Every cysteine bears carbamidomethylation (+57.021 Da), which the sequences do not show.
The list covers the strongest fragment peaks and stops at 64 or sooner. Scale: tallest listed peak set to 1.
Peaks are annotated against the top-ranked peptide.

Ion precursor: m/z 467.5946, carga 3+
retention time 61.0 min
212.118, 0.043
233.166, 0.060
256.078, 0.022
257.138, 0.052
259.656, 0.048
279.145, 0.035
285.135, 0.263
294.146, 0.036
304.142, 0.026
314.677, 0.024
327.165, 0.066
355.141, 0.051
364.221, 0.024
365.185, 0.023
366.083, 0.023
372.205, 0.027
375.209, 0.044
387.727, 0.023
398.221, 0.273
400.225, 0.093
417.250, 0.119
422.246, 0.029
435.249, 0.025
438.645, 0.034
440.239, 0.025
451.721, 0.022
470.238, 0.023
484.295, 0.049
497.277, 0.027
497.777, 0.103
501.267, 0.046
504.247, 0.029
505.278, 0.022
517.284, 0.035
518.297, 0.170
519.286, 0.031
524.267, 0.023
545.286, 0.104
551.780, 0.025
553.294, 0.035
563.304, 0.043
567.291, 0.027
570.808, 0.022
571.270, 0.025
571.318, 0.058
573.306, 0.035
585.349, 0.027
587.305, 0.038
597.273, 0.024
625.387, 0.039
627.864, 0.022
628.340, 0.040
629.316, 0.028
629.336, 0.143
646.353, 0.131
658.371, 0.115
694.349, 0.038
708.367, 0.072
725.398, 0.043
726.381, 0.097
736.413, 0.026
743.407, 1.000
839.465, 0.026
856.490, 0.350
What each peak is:
417.25	y(3)
518.30	y(4)
646.35	y(5)
743.41	y(6)
372.21	y(6)^2
856.49	y(7)
497.28	y(8)^2
570.81	y(9)^2
545.29	b(4)
658.37	b(5)
400.23	y(3)-NH3
501.27	y(4)-NH3
628.34	y(5)-H2O
629.32	y(5)-NH3
314.68	y(5)-H2O^2
725.40	y(6)-H2O
726.38	y(6)-NH3
839.47	y(7)-NH3
233.17	a(2)
257.14	int(FH-CO)
285.14	int(FH)
327.17	int(PQT)
398.22	int(IFH)
Ranked matches:
  FIFHLPQTIER: 99%
PTMs: none | Theoretical neutral mass: 1399.7612 Da | Precursor mass error: +0.5 ppm | Share of listed intensity explained: 68% | Bonds covered: 7 of 10 | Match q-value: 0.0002 | Neutral mass: 1399.762 Da | Order not fixed by the main ion series: F1-I2, I9-R11

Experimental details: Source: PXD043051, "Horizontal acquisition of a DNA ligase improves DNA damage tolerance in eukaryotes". Species sampled: Adineta vaga. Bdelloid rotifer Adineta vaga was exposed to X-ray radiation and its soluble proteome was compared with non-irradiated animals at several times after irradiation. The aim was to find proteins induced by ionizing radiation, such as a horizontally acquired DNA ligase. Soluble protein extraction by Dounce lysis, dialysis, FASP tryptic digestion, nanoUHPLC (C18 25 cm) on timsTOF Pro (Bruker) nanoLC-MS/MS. Conditions of this sample: material: whole animal soluble protein extract. Cleavage enzyme: trypsin. The peptides were measured on timsTOF Pro.